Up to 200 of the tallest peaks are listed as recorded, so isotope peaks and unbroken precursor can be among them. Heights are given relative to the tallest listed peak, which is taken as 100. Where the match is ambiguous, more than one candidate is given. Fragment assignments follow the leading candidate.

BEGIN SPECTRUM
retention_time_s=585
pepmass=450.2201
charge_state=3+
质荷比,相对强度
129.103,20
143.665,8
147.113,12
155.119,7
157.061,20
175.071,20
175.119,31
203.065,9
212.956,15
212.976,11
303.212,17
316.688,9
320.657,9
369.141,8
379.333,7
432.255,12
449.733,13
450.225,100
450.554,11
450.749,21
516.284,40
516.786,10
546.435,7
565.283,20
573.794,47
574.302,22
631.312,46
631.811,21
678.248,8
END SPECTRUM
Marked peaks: y9²⁺ 573.794; y10²⁺ 631.312; y8²⁺ 516.284; y1 175.119; y10²⁺ iso1 631.811; a2 175.071; y9-NH3²⁺ 565.283; y2 303.212; y3 432.255; y8²⁺ iso1 516.786; b2 203.065; y5²⁺ 316.688
Proposed peptide: SDDNRESLEKR
Match probability: 0.99
Modified residues: none
Chemical formula: C52H89N19O23
Calculated mass: 1347.6379 Da
Error: +0.4 ppm
Intensity explained: 49%
Bonds covered: 7 of 10
Protein: UMP-CMP kinase (CMPK1, Q2KIW9)
Organism: Bos taurus
Precursor neutral mass: 1347.638 Da

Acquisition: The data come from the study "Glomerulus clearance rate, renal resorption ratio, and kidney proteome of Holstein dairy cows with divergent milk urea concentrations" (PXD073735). The sample under study is from Bos taurus. The sample: strain: German Holstein; material: kidney cortex and medulla; medium: total mixed ration, 15% crude protein. The digesting enzyme was trypsin. Instrument used: Q Exactive HF.